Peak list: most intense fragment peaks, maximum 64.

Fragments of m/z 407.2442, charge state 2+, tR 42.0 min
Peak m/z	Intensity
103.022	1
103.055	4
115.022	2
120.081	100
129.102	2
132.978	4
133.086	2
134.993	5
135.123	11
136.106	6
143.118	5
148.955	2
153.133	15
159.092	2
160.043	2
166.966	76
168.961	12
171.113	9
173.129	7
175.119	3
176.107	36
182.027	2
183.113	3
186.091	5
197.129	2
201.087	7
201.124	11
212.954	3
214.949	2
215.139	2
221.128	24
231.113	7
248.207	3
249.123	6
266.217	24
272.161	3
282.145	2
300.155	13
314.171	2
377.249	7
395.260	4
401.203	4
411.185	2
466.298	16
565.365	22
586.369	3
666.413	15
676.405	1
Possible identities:
#1 FTVAELK[+6.0201] 99%
Modified residues: a heavy SILAC label on K7 | Precursor error: -0.1 ppm | Share of listed intensity explained: 65% | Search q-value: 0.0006 | Protein match: Splicing factor 3B subunit 2 (Sf3b2, Q3UJB0) | Protein positions: 443-449
Assignments:
- F immonium, 120.081
- y2+, 266.217
- a2+, 221.128
- y5+, 565.365
- y4+, 466.298
- y1+, 153.133
- y6+, 666.413
- int. VAE, 300.155
- int. TV, 201.124
- y1-H2O+, 135.123
- int. VA, 171.113
- int. AE, 201.087
- b2-H2O+, 231.113
- y3-H2O+, 377.249
- int. TV-CO, 173.129
- b2+, 249.123
- y1-NH3+, 136.106
- int. VA-CO, 143.118
- y3+, 395.260
- int. TVAE, 401.203
- int. TVA, 272.161
- int. TV-H2O, 183.113
- y2-H2O+, 248.207
- int. VAE-H2O, 282.145
- int. AEL, 314.171

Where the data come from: organism=Mus musculus. The study asks whether TET1 has catalytic activity-independent functions at bivalent genes in mouse embryonic stem cells by mapping its protein interactome. FLAG-tagged TET1 immunoprecipitates were compared with empty-vector immunoprecipitates by SILAC, in two label-swapped biological replicates. Experimental condition: material: embryonic stem cells; silac mix: Tet1 FLAG IP (light) vs empty vector IP (heavy). Digestion was done with trypsin. Instrument and fragmentation method: LTQ Orbitrap Velos, HCD.